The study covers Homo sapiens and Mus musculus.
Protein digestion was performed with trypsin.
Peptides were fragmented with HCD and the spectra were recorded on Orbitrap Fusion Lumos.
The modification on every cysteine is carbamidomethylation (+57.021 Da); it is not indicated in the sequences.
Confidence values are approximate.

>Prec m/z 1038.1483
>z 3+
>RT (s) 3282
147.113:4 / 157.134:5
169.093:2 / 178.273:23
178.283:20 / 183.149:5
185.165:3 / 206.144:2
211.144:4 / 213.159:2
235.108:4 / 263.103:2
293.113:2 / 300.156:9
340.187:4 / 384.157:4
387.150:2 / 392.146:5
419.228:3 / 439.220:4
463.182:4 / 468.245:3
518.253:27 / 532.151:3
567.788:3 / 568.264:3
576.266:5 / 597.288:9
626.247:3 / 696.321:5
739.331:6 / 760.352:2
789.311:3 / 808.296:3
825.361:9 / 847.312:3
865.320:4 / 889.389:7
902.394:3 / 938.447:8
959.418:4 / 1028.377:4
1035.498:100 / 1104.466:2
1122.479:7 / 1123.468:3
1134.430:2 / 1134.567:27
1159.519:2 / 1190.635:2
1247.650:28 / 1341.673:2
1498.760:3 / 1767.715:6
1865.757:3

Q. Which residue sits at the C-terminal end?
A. It is lysine (K).

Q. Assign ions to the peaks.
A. 147.11 = y(1) +K, 439.22 = y(3) +YE, 568.26 = y(4) +E, 696.32 = y(5) +Q, 825.36 = y(6) +E, 938.45 = y(7) +L, 1035.50 = y(8) +P, 518.25 = y(8)++, 1134.57 = y(9) +V, 567.79 = y(9)++, 1247.65 = y(10) +I, 300.16 = b(3) +AID, 576.27 = b(5) +FE, 739.33 = b(6) +Y, 902.39 = b(7) +Y, 959.42 = b(8) +G, 1122.48 = b(9) +Y, 1104.47 = b(9)-H2O, 157.13 = a(2), 183.15 = internal PL-CO, 185.17 = internal VI-CO, 211.14 = internal PL, 213.16 = internal VI, 235.11 = internal DF-CO, 263.10 = internal DF, 293.11 = internal EY, 340.19 = internal PLE, 384.16 = internal YYG, 387.15 = internal EQE, 392.15 = internal DFE, 468.25 = internal PLEQ, 597.29 = internal PLEQE, 760.35 = internal PLEQEY

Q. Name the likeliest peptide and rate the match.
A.
* AIDFEYYGYLDEDDGVIVPLEQEYEK 99%

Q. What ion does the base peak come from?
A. The ion observed at m/z 1035.498 is y(8). It represents the last 8 residues (PLEQEYEK), charge 1+.

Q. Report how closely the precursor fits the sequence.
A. By calculation the m/z is 1038.1448, which means an error of +3.4 ppm.

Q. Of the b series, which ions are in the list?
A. b3, b5, b6, b7, b8 and b9.

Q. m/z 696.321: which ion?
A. Peak at m/z 696.321, assigned y(5): the last 5 residues (QEYEK), charge 1+.